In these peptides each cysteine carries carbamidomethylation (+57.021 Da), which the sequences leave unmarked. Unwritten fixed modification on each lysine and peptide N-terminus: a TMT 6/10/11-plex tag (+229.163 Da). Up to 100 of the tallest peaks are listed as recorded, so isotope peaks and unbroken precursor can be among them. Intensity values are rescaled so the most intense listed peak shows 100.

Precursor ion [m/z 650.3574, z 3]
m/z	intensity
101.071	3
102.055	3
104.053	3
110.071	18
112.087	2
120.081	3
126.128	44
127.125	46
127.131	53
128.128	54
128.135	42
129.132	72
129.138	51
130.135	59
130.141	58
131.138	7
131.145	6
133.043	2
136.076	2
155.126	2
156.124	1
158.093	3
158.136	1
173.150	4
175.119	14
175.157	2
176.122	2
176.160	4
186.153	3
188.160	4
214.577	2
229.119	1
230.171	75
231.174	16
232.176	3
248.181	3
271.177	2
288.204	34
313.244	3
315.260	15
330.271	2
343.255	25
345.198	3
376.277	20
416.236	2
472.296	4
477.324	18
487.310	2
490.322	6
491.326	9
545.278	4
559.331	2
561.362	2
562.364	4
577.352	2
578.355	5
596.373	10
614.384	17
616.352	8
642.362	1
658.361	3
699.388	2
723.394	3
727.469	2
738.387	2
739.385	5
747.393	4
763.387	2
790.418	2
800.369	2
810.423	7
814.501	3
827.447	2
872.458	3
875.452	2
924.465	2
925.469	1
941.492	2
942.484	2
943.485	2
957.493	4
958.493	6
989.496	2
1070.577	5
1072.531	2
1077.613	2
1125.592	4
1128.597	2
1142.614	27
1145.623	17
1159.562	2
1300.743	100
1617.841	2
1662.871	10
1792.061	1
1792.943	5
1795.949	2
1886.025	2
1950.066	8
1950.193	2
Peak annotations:
mz,ion
175.119,y1 +R
288.204,y2 +L
1077.613,y7
345.198,b1 +D
416.236,b2 +A
545.278,b3 +E
658.361,b4 +L
872.458,b6 +VD
723.394,b9++ +KSE
158.093,y1-NH3
271.177,y2-NH3
102.055,imm(E)
112.087,imm(R-NH3)
230.171,cleaved tag
126.128,reporter
127.125,reporter
127.131,reporter
128.128,reporter
128.135,reporter
129.132,reporter
129.138,reporter
130.135,reporter
130.141,reporter
131.138,reporter
131.145,reporter
176.122,y1 iso1
231.174,cleaved tag iso1
232.176,cleaved tag iso2
Matches:
#1 DAELVDKSETDLR [0.90]
PTMs: only the fixed ones
Mass error: -0.8 ppm
Explained intensity: 59%
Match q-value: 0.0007

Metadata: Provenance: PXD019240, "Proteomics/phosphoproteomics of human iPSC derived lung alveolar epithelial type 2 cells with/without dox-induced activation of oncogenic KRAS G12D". Organism: Homo sapiens. The sample: strain: iPSC line with NKX2-1 GFP and SFTPC tdTomato reporters; material: iPSC-derived alveolar epithelial type 2 cells; genotype: doxycycline-inducible KRAS G12D in AAVS1; extract: whole proteome; tmt mix: doxycycline vs vehicle. Protease for the digest: trypsin. Acquired on Q Exactive HF-X. Fragment peaks have been charge-reduced to 1+ wherever their charge could be determined.